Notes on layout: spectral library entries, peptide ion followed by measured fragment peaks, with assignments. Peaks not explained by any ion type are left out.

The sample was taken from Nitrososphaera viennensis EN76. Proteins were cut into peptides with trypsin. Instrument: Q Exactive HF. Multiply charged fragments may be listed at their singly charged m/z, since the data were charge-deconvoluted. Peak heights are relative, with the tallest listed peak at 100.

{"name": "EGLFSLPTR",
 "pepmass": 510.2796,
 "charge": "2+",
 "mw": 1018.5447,
 "mz": [74.0606, 84.0448, 86.0968, 102.0553, 120.0809, 159.0767, 169.0609, 175.1191, 187.0713, 201.1229, 217.0972, 235.1076, 272.1602, 276.1653, 282.1440, 300.1552, 356.1916, 373.2189, 486.3026, 573.3348, 720.4025],
 "intensity": [3, 4, 100, 6, 78, 3, 10, 12, 29, 4, 8, 4, 6, 3, 5, 10, 12, 67, 35, 98, 81],
 "label": ["Imm-T", "Imm-E-18", "Imm-L/I", "a1", "Imm-F", "a2", "b2-18", "y1", "b2", "int(SL)", "int(FS-18)", "int(FS)", "a3", "y2", "b3-18", "b3", "y3-17", "y3", "y4", "y5", "y6"]}
Est. probability: 0.99